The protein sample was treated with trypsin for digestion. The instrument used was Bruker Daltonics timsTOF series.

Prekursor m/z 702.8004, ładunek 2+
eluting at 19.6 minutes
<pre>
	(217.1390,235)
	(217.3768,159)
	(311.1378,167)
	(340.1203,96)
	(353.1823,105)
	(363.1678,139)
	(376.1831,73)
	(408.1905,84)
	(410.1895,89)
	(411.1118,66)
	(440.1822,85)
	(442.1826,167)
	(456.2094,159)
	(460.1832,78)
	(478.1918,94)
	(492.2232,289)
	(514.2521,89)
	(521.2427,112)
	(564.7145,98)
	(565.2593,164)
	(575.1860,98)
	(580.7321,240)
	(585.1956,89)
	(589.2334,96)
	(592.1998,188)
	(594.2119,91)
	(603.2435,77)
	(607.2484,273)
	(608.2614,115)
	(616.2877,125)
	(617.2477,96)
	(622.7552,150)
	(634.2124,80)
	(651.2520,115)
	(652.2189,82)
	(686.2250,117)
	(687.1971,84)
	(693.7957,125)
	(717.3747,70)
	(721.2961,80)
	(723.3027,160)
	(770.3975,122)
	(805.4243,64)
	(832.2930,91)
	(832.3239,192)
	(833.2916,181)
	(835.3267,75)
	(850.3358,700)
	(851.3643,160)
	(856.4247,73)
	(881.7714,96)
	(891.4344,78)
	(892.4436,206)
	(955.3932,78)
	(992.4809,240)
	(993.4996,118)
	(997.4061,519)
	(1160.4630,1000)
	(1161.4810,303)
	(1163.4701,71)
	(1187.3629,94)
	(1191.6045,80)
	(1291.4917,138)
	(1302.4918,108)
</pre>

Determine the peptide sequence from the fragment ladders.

The precursor has m/z 702.8004 and charge 2+, which gives a neutral mass of 1403.586 Da.

Starting from water plus a proton (19.018), the y series reads from the C-terminus:
y? 492.2232: +473.2054 = an unread stretch
y? 607.2484: +115.0252 = D
y? 721.2961: +114.0477 = N
y? 850.3358: +129.0397 = E
y? 997.4061: +147.0703 = F
y? 1160.4630: +163.0569 = Y
y? 1291.4917: +131.0287 = M
Spacing between the final y ion and MH+: 113.10 = L/I

Together the steps give LMYFEND[473.2054], with each open stretch written as its mass. Mass does not tell L from I, so L stands for either.

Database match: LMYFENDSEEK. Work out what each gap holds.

473.2054 Da is SEEK, whose residues add up to 473.212.
Total: 1403.591 Da calculated, 1403.586 Da from the precursor.

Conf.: confident, 99%
Matched peaks: a2 (217.14) | b3 (408.19) | y4 (492.22) | y9^2 (580.73) | y5-18 (589.23) | y5 (607.25) | prec-18^2 (693.80) | y6 (721.30) | y7-18 (832.32) | y7-17 (833.29) | y7 (850.34) | y8 (997.41) | y9 (1160.46) | y10 (1291.49)